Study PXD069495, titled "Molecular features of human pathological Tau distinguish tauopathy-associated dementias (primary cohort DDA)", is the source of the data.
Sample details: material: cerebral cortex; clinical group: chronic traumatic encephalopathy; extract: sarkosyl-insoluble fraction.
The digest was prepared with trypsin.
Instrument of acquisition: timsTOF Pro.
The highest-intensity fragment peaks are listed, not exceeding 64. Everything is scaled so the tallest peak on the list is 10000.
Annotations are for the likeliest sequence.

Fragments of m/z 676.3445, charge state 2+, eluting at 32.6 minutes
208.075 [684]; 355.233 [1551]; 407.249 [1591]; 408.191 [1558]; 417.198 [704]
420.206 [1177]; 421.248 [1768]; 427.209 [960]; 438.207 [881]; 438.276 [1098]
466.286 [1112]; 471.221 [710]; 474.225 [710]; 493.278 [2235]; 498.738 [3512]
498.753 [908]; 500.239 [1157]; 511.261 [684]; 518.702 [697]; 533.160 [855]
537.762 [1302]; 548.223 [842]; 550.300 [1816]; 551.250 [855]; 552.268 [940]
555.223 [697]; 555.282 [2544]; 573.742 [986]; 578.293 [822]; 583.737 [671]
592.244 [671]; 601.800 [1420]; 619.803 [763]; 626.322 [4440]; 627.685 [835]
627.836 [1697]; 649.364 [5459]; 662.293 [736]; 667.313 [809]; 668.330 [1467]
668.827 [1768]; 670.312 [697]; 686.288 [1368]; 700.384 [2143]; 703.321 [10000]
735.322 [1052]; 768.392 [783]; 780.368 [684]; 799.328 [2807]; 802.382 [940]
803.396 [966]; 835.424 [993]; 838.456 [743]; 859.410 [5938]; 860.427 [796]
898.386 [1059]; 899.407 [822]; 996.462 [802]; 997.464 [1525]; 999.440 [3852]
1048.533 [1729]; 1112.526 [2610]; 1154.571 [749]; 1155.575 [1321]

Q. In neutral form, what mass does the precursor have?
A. Using (m/z − 1.00728) × 2, the mass is 1350.674 Da.

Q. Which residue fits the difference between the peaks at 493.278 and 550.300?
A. The separation is 57.022, consistent with glycine (G) at residue mass 57.021.

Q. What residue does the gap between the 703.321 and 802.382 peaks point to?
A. The peaks are 99.061 apart, matching valine (V) with residue mass 99.068.

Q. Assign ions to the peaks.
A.
m/z 420.206: y3 +C[Propionamide]AR
m/z 703.321: y6 +PAD
m/z 802.382: y7 +V
m/z 859.410: y8 +G
m/z 996.462: y9 +H
m/z 498.738: y9²⁺
m/z 555.282: y10²⁺ +I
m/z 619.803: y11²⁺ +E
m/z 493.278: b4
m/z 550.300: b5 +G
m/z 649.364: b6 +V
m/z 686.288: y6-NH3

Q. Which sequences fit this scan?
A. IEIHGVPADC[Propionamide]AR
Estimated confidence: confident, 99%
Probably co-isolated: QLITVTM[Oxidation]SSDSR/2 at m/z 677.34, with b3 355.233, y7 799.328, y9 999.440, y10 1112.526